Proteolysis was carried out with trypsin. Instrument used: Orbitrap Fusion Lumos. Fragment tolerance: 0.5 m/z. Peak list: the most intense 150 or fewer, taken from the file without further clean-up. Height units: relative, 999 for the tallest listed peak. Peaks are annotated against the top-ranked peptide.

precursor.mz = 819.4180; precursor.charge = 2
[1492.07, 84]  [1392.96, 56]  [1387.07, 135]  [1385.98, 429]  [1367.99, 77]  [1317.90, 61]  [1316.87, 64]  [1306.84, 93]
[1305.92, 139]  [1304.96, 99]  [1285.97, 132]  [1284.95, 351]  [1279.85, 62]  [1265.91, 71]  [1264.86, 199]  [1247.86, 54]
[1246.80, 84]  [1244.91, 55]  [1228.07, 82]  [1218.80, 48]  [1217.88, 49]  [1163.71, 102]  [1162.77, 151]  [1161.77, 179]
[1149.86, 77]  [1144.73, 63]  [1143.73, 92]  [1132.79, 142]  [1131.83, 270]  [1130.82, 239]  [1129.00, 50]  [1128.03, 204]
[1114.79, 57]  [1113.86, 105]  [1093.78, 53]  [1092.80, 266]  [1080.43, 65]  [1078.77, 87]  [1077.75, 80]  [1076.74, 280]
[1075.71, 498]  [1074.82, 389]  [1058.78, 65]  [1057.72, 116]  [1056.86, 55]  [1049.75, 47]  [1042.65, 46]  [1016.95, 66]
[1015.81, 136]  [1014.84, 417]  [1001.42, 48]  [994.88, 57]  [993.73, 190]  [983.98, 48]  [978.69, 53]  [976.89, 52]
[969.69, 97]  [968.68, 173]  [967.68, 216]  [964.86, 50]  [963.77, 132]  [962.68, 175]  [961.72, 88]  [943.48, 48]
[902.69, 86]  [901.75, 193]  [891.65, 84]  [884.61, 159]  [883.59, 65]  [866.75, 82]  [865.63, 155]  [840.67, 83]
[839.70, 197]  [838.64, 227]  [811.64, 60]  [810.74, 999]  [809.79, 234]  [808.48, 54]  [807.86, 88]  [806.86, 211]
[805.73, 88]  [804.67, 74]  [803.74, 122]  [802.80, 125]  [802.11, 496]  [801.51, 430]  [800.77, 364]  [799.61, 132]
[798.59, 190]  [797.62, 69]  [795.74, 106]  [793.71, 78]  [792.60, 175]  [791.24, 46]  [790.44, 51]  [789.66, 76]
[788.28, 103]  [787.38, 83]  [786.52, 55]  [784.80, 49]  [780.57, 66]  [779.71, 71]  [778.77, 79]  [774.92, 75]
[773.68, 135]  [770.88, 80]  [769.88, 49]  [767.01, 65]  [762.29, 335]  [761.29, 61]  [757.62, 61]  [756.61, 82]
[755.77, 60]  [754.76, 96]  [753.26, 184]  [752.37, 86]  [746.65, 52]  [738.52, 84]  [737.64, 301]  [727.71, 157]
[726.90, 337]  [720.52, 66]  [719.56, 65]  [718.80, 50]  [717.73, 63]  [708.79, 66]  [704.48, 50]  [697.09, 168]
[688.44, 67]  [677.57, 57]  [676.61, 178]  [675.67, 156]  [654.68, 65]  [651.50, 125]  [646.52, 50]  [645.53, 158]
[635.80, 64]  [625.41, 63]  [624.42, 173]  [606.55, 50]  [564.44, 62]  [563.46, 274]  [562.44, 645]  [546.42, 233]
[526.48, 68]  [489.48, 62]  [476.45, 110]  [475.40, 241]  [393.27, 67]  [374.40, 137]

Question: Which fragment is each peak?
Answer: 374.40 y3, 489.48 y4, 546.42 y5, 645.53 y6, 773.68 y7, 901.75 y8, 1014.84 y9, 1113.86 y10, 1284.95 y12, 1385.98 y13, 762.29 y14++, 624.42 b6, 737.64 b7, 865.63 b8, 993.73 b9, 1092.80 b10, 1149.86 b11, 1264.86 b12, 1392.96 b13, 1492.07 b14, 756.61 y7-NH3, 883.59 y8-H2O, 1367.99 y13-H2O, 606.55 b6-H2O, 719.56 b7-H2O, 720.52 b7-NH3, 1074.82 b10-H2O, 1075.71 b10-NH3, 1131.83 b11-H2O, 1246.80 b12-H2O, 810.74 precursor-H2O++, 625.41 b6 isotope, 646.52 y6 isotope, 738.52 b7 isotope, 866.75 b8 isotope, 902.69 y8 isotope, 994.88 b9 isotope, 1015.81 y9 isotope, 1076.74 b10-NH3 isotope, 1093.78 b10 isotope, 1114.79 y10 isotope, 1265.91 b12 isotope, 1285.97 y12 isotope, 1387.07 y13 isotope

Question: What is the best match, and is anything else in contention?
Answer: DHTGNVLQQVGDQVK
Chance of being right: 99%

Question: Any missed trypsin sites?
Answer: No, none.

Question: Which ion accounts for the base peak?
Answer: That's precursor-H2O++ at m/z 810.74, in other words the whole peptide after loss of water.

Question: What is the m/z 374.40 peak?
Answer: The signal at m/z 374.40 corresponds to y3, namely the last 3 residues (QVK), charge 1+.

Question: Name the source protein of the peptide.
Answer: BAT2 N-terminal domain-containing protein (SELMODRAFT_446880, D8SV41), residues 1187 to 1201; number of other genes with the same peptide: 1.